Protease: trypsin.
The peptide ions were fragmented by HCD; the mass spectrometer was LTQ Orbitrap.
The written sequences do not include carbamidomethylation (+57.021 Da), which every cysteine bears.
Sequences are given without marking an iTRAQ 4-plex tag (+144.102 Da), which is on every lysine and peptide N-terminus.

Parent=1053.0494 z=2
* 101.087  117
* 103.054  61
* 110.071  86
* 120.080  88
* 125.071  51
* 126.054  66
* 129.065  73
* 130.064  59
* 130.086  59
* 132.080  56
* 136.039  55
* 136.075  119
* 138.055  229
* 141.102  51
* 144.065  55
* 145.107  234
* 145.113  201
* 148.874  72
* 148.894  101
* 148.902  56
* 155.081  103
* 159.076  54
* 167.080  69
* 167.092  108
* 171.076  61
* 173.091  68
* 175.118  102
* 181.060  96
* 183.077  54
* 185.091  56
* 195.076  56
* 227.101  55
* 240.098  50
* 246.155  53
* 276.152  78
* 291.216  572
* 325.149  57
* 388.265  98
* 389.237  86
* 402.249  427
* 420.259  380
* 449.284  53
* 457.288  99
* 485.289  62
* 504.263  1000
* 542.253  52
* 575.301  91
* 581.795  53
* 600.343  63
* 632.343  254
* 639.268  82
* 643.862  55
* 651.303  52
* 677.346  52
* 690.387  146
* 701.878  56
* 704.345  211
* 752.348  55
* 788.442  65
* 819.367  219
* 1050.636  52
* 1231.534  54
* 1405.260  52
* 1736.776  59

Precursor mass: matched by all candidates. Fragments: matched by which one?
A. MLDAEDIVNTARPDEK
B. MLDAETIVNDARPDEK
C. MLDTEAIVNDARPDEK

Answer: A

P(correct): 99%
Peak assignments: 155.081: int. TA-H2O, 173.091: int. TA, 276.152: b1, 291.216: y1, 389.237: b2, 402.249: y2-H2O, 420.259: y2, 504.263: b3, 575.301: b4, 632.343: y4, 643.862: y10^2+, 704.345: b5, 788.442: y5, 819.367: b6